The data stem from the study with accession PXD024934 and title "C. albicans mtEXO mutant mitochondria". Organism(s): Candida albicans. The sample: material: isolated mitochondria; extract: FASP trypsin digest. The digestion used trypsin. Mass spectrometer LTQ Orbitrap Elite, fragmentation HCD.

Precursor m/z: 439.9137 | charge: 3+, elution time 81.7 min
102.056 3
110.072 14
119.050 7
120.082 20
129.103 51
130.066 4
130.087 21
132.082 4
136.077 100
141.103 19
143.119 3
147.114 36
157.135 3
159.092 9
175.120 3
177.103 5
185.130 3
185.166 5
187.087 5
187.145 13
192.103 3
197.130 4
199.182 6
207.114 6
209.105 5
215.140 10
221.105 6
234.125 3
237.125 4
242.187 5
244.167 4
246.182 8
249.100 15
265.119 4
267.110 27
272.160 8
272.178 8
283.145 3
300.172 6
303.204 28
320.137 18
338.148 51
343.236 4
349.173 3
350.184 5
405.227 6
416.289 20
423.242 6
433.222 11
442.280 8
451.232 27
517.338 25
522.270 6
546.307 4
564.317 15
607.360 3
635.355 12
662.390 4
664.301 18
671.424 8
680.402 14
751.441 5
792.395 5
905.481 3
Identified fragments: y1+ (147.114); y3+ (349.173); y6+ (664.301); y7+ (792.395); y8+ (905.481); b2+ (300.172); y1-H2O+ (129.103); y1-NH3+ (130.087); a2+ (272.178); W immonium (159.092)
Sequence: LWILKPSMSDK [90%]
Modified residues: none | Molecular formula: C61H100N14O16S | Explained intensity: 21% | Backbone bonds with an ion: 6 of 10 | Order not fixed by the main ion series: L1-W2, P6-M8, S9-D10
Probably mixed in: EHALLAYTLGVK (3+), giving y2+ (246.182); b2+ (267.110); y3+ (303.204); b3+ (338.148); y4+ (416.289); b4+ (451.232); y5+ (517.338); b5+ (564.317); b6+ (635.355); y6+ (680.402); y7+ (751.441)